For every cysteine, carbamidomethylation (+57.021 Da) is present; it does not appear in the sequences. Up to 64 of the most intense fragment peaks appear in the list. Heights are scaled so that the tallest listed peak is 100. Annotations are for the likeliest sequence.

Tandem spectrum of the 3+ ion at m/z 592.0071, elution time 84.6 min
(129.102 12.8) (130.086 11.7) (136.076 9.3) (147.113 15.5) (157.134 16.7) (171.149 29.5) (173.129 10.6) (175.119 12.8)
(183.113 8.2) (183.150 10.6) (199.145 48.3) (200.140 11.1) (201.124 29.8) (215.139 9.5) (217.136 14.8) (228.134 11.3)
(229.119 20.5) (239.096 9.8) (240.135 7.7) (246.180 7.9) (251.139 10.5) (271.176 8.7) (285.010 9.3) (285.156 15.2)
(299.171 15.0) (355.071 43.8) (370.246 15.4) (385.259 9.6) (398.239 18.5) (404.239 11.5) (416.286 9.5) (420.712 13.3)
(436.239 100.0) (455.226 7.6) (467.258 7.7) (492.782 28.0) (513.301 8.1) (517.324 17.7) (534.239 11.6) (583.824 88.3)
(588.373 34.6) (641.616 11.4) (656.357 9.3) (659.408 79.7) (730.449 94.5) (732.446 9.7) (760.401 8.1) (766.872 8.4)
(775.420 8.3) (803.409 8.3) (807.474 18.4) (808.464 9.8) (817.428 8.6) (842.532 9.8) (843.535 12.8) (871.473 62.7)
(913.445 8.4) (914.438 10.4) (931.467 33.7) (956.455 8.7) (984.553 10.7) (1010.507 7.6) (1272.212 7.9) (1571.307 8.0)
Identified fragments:
ion	m/z
y1 +K	147.113
y2 +V	246.180
y4 +GL	416.286
y5 +T	517.324
y6 +A	588.373
y7 +A	659.408
y8 +A	730.449
y9 +I	843.535
b3 +LGG	228.134
b4 +A	299.171
b5 +V	398.239
b9	760.401
b10 +G	817.428
b11 +N	931.467
y1-H2O	129.102
y1-NH3	130.086
b11-H2O	913.445
b11-NH3	914.438
a3	200.140
a4	271.176
a5	370.246
GNI internal	285.156
Best match: LGGAVFSGAGNIAAATGLVK (0.99)
Formula: C79H132N22O24
Calculated mass: 1772.9785 Da
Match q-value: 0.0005
Protein: Beta-synuclein (Sncb, Q91ZZ3)
Protein's organism: Mus musculus
Termini: one end was not made by the enzyme

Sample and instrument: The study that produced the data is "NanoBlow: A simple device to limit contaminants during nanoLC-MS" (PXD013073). The sample analysed here came from Mus musculus. Recorded for this sample: material: brain tryptic digest; dose: 100 ng peptide injected. Proteins were proteolysed with trypsin. Which instrument and fragmentation? Q Exactive and HCD.